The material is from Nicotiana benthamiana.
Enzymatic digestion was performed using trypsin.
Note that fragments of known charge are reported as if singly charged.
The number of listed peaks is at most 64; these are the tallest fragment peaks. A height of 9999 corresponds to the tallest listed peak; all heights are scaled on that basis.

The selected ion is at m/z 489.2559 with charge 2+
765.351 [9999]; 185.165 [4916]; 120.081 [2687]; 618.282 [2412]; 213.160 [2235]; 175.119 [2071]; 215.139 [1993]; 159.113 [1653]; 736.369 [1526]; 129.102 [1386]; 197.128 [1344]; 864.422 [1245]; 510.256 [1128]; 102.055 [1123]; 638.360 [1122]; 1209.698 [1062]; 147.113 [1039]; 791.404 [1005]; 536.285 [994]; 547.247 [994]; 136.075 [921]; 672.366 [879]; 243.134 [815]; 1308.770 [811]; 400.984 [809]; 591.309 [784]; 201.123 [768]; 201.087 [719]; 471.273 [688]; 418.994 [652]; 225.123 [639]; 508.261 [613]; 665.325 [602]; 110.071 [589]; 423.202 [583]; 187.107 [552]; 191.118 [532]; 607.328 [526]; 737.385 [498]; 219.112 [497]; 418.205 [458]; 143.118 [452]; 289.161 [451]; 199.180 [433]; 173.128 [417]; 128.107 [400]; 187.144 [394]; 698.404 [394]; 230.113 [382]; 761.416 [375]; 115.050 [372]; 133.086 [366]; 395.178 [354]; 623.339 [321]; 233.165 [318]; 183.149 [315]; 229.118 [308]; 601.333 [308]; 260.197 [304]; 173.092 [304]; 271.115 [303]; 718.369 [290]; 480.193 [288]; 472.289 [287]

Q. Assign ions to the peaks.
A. 175.119 -> y1, 289.161 -> y2, 418.205 -> y3, 547.247 -> y4, 618.282 -> y5, 765.351 -> y6, 864.422 -> y7, 213.160 -> b2, 185.165 -> a2, 173.092 -> AE-CO internal, 191.118 -> FA-CO internal, 201.087 -> AE internal, 219.112 -> FA internal, 102.055 -> imm. E, 120.081 -> imm. F

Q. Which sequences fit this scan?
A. IVFAEENR - 99%

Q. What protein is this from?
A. Serine/arginine-rich SC35-like splicing factor SCL28 isoform X1 (LOC104239339, A0A1U7XZ56, Nicotiana sylvestris), residues 108 to 115; it is shared, with other genes numbering 1.

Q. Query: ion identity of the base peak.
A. For m/z 765.351, the assignment is y6: the last 6 residues (FAEENR), charge 1+.